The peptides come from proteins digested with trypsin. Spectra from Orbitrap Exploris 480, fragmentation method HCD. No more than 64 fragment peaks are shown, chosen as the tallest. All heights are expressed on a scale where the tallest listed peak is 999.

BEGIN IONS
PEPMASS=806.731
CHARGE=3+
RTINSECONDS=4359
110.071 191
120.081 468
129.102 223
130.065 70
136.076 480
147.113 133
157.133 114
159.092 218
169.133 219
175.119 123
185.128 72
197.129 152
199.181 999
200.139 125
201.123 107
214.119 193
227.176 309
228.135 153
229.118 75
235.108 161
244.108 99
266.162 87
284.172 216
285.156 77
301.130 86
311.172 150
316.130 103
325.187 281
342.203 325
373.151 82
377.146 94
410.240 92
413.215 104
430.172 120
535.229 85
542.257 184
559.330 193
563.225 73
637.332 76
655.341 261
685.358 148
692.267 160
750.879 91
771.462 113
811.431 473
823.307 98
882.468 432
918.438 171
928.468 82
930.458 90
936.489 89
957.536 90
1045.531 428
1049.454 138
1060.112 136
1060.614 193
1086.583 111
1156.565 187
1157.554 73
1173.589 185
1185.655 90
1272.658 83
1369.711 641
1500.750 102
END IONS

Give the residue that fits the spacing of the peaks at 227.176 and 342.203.
The separation is 115.027, consistent with aspartate (D) at residue mass 115.027.

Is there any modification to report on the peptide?
No, none to report.

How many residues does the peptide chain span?
It contains 21 residues.

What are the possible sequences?
LIDFGGWEMPVQYAGVIEEHK - high

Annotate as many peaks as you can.
imm(H) = 110.07 | imm(F) = 120.08 | y(1)-H2O = 129.10 | imm(Y) = 136.08 | y(1) = 147.11 | imm(W) = 159.09 | int PV-CO = 169.13 | int PV = 197.13 | a(2) = 199.18 | int VQ-CO = 200.14 | int ID-CO = 201.12 | b(2) = 227.18 | int VQ = 228.14 | int ID = 229.12 | int YA = 235.11 | int GW = 244.11 | y(2)-H2O = 266.16 | y(2) = 284.17 | int GGW = 301.13 | int WE = 316.13 | int PVQ = 325.19 | b(3) = 342.20 | int GWE = 373.15 | int DFGG = 377.15 | y(3) = 413.22 | int GGWE = 430.17 | y(4) = 542.26 | y(5)-H2O = 637.33 | y(5) = 655.34 | y(12)^2 = 685.36 | y(13)^2 = 750.88 | y(7) = 811.43 | y(8) = 882.47 | b(8) = 918.44 | y(9) = 1045.53 | y(10)-NH3 = 1156.57 | y(10) = 1173.59 | y(11) = 1272.66 | y(12) = 1369.71 | y(13) = 1500.75

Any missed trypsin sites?
There are none.

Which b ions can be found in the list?
b2, b3 and b8.

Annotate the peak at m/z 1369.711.
The ion at m/z 1369.711 is y(12), corresponding to the last 12 residues (PVQYAGVIEEHK), charge 1+.

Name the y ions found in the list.
y1, y2, y3, y4, y5, y7, y8, y9, y10, y11, y12 and y13.